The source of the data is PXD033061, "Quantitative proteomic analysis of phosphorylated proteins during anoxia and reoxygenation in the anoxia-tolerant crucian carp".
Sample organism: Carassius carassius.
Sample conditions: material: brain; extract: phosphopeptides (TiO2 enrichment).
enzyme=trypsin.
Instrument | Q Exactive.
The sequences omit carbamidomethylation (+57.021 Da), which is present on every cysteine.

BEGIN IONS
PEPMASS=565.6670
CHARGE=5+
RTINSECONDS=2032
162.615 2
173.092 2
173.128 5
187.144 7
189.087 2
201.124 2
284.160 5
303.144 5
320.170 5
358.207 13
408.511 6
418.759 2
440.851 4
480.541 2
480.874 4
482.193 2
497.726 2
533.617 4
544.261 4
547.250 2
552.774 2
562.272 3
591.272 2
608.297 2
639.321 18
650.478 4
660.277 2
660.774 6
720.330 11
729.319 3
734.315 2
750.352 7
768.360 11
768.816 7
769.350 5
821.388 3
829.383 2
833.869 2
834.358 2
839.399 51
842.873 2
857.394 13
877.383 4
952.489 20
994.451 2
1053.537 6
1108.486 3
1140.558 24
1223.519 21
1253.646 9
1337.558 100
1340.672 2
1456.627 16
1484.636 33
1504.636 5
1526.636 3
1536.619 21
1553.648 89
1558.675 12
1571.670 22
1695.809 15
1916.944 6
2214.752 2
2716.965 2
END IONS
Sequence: YRPSSEHHNDNFSLSTIAEGSHPNK
Confidence: 99%
PTMs: none
Monoisotopic mass: 2823.2961 Da
Precursor error: +0.9 ppm
Cleavages seen: 16 of 24
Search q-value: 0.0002
From protein: Chondroitin sulfate proteoglycan 5-like isoform X5 (LOC113115884, A0A6P6R360)
Residues: 424-448
Stretches of unproven order: Y1-R2, P3-E6, G20-H22, P23-K25
Identified fragments:
y3	358.207
y6	639.321
y7	768.360
y8	839.399
y9	952.489
y10	1053.537
y11	1140.558
y12	1253.646
y13	1340.672
b2	320.170
b6	720.330
b7	857.394
b8	994.451
b8^2+	497.726
b9	1108.486
b10	1223.519
b10^3+	408.511
b11	1337.558
b12	1484.636
b13	1571.670
b14^2+	842.873
b15^3+	591.272
y7-H2O	750.352
y8-H2O	821.388
b2-NH3	303.144
b11-H2O^2+	660.277
b11-NH3^2+	660.774
b12-NH3^2+	734.315
b13-H2O	1553.648
b14-H2O^2+	833.869
b14-NH3^2+	834.358
b15-H2O^2+	877.383
a12	1456.627
int SL-CO	173.128
int ST	189.087
int SL	201.124